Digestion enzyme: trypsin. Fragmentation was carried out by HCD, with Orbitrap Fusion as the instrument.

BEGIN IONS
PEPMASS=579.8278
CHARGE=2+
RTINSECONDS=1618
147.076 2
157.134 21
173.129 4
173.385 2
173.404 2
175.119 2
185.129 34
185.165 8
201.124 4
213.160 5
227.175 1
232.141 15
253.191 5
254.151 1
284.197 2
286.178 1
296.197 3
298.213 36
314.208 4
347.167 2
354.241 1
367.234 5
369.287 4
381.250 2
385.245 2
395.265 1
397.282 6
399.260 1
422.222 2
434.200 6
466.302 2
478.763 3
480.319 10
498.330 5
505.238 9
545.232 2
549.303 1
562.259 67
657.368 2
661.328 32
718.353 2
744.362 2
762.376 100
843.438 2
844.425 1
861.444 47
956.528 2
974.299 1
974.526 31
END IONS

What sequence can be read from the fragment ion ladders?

Neutral mass 1157.641 Da (precursor m/z 579.8278, 2+).

Reading the y ions from the C-terminus, with water plus a proton (19.018) as the start:
y1 175.119: +156.101 = R
y2 232.141: +57.022 = G
y3 347.167: +115.026 = D
y4 434.200: +87.033 = S
y5 505.238: +71.038 = A
y6 562.259: +57.021 = G
y7 661.328: +99.069 = V
y8 762.376: +101.048 = T
y9 861.444: +99.068 = V
y10 974.526: +113.082 = L/I
Between the last y ion and the whole peptide (MH+): 184.12 = a gap that could be A + L/I

Reading from the N-terminal end, the b series starts at a proton (1.007):
b2 185.129: +184.122 = a gap that could be A + L/I
b3 298.213: +113.084 = L/I
b4 397.282: +99.069 = V
b5 498.330: +101.048 = T

Partial sequence: [gap 184.122]LVTVGASDGR. Leu and Ile weigh the same, so both are written L.

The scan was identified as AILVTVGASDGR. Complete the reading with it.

AI weighs 184.121, for the gap of 184.122.
Peptide mass: 1157.640 Da (calculated).

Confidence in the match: 99%
Peaks accounted for:
175.119 → y(1)
232.141 → y(2)
347.167 → y(3)
434.200 → y(4)
505.238 → y(5)
562.259 → y(6)
661.328 → y(7)
762.376 → y(8)
861.444 → y(9)
974.526 → y(10)
185.129 → b(2)
298.213 → b(3)
397.282 → b(4)
498.330 → b(5)
545.232 → y(6)-17
744.362 → y(8)-18
843.438 → y(9)-18
844.425 → y(9)-17
422.222 → y(9)-18^2+
478.763 → y(10)-18^2+
480.319 → b(5)-18
157.134 → a(2)
369.287 → a(4)
173.129 → int(VT-28)
185.165 → int(LV-28)
201.124 → int(VT)
213.160 → int(LV)
227.175 → int(IL)
296.197 → int(LVT-18)
314.208 → int(LVT)